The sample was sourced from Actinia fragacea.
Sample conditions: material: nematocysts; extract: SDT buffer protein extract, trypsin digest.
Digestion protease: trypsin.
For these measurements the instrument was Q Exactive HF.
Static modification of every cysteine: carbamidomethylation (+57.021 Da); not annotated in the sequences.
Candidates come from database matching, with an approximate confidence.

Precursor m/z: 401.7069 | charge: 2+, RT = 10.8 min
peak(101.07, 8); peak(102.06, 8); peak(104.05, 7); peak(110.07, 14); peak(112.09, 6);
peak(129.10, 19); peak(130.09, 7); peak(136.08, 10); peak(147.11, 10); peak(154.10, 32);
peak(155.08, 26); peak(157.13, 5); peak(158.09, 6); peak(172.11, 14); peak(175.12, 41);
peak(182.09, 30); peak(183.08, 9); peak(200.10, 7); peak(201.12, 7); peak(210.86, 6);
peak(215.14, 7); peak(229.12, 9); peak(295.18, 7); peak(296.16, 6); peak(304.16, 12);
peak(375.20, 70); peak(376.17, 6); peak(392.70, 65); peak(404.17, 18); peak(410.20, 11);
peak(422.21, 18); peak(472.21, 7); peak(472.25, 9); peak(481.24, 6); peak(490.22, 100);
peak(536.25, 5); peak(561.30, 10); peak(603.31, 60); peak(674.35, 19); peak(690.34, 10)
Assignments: 175.12 is y1 +R; 304.16 is y2 +E; 375.20 is y3 +A; 490.22 is y4 +D; 603.31 is y5 +L; 674.35 is y6 +A; 200.10 is b2 +QA; 158.09 is y1-NH3; 472.21 is y4-H2O; 182.09 is b2-H2O; 183.08 is b2-NH3; 295.18 is b3-H2O; 296.16 is b3-NH3; 410.20 is b4-H2O; 481.24 is b5-H2O; 101.07 is a1; 172.11 is a2; 392.70 is prec-H2O^2; 201.12 is int(LD-CO); 229.12 is int(LD); 102.06 is immonium E; 112.09 is immonium R-NH3
First choice: QALDAER
Estimated confidence: 99%
Alternative assignments: none close
Modifications: none
Elemental formula: C32H55N11O13
Theoretical neutral mass: 801.3981 Da
Matched intensity: 70%
Cleavages seen: 6 of 6
Source protein: Adenylyl cyclase-associated protein 1-like isoform X1 (LOC116295482, A0A6P8HUW0)